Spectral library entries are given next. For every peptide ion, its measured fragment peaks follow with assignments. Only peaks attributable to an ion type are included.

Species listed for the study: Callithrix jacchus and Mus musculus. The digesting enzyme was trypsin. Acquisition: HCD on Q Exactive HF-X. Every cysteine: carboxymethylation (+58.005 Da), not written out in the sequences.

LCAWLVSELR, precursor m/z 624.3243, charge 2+
102.0552;368 = imm. E
159.0912;534 = imm. W
175.1189;384 = y1
247.1105;999 = a2
275.1050;567 = b2
288.2027;352 = y2
346.1424;357 = b3
532.2186;171 = b4
603.3452;874 = y5
716.4291;868 = y6
902.5071;469 = y7
973.5434;684 = y8
Probability correct: 99%